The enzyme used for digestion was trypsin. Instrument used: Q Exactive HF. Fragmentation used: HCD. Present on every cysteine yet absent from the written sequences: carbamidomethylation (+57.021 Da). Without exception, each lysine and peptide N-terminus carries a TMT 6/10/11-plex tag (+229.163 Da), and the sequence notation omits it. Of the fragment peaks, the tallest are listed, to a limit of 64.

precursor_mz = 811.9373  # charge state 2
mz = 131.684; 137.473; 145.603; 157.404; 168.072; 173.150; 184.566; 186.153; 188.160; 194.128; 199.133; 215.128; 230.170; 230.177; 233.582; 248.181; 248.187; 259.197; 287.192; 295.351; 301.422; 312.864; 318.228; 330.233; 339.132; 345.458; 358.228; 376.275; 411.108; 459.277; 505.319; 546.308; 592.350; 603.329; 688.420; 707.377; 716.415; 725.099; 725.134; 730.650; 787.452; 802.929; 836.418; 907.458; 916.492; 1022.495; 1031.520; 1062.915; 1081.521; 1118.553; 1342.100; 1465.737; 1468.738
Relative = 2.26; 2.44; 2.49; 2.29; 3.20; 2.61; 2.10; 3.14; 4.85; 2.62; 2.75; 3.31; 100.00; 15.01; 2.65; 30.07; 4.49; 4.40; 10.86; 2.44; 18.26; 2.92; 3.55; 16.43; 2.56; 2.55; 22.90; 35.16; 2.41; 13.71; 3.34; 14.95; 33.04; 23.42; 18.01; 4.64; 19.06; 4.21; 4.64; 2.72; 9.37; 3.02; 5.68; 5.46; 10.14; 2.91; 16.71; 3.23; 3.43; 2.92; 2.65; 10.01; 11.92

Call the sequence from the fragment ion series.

Converting the precursor at m/z 811.9373 (2+) to neutral mass gives 1621.860 Da.

y series, read from the C-terminus, starting from water plus a proton (19.018):
y1 376.275: +357.257 = K(+229.16)
y2 505.319: +129.044 = E
y3 592.350: +87.031 = S
y4 707.377: +115.027 = D
y5 836.418: +129.041 = E
y6 907.458: +71.040 = A
Whole peptide (MH+) minus the last y ion: 715.41 = a gap, not read here

The b ions, taken from the N-terminus, build up from a proton (1.007):
b1 287.192: +286.185 = G with the terminal +229.16
b2 358.228: +71.036 = A
b3 459.277: +101.049 = T
b4 546.308: +87.031 = S
b5 603.329: +57.021 = G
b6 716.415: +113.086 = L/I
b7 787.452: +71.037 = A
b8 916.492: +129.040 = E
b9 1031.520: +115.028 = D
b10 1118.553: +87.033 = S
Subtracting water and the last b ion from MH+: 486.30 = a gap that fits E + K(+229.16) (order open)

Match = GATSGLAEDSEK, mass (calc.) = 1621.856 Da. These steps cannot tell L from I.

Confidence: 0.99
Peak annotations:
  230.170 cleaved tag
  259.197 a1
  287.192 b1
  330.233 a2
  358.228 b2
  376.275 y1
  459.277 b3
  505.319 y2
  546.308 b4
  592.350 y3
  603.329 b5
  688.420 a6
  707.377 y4
  716.415 b6
  787.452 b7
  802.929 precursor-H2O^2
  836.418 y5
  907.458 y6
  916.492 b8
  1031.520 b9
  1118.553 b10